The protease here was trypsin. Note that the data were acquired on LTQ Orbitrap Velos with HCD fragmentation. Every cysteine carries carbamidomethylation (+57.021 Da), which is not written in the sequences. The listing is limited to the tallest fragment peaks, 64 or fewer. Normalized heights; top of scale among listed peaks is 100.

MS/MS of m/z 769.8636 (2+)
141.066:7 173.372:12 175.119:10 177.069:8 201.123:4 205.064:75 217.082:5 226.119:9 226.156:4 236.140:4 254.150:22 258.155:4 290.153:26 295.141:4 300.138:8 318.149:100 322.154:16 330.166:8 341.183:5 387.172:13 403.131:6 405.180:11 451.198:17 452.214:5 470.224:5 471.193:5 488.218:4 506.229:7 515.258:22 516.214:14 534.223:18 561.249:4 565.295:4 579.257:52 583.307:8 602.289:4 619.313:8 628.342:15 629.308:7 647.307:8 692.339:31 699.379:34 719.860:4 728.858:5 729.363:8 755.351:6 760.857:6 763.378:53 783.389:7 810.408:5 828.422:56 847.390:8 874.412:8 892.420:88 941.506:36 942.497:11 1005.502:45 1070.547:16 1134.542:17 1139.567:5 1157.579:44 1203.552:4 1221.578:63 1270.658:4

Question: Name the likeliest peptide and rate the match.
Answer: M[Oxidation]GLSEIEAIQEM[Oxidation]R
Assignment confidence: 0.99
Not ruled out: -

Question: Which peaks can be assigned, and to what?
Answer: 175.12 y1 | 322.15 y2 | 451.20 y3 | 579.26 y4 | 692.34 y5 | 763.38 y6 | 892.42 y7 | 1005.50 y8 | 1134.54 y9 | 1221.58 y10 | 205.06 b2 | 318.15 b3 | 405.18 b4 | 534.22 b5 | 647.31 b6 | 847.39 b8 | 258.16 y2-CH4SO | 515.26 y4-CH4SO | 561.25 y4-H2O | 628.34 y5-CH4SO | 699.38 y6-CH4SO | 828.42 y7-CH4SO | 874.41 y7-H2O | 941.51 y8-CH4SO | 1070.55 y9-CH4SO | 1157.58 y10-CH4SO | 602.29 y10-H2O++ | 1270.66 y11-CH4SO | 141.07 b2-CH4SO | 254.15 b3-CH4SO | 300.14 b3-H2O | 341.18 b4-CH4SO | 387.17 b4-H2O | 470.22 b5-CH4SO | 516.21 b5-H2O | 583.31 b6-CH4SO | 783.39 b8-CH4SO | 177.07 a2 | 290.15 a3 | 506.23 a5 | 619.31 a6 | 760.86 precursor-H2O++ | 201.12 internal LS | 217.08 internal SE | 330.17 internal LSE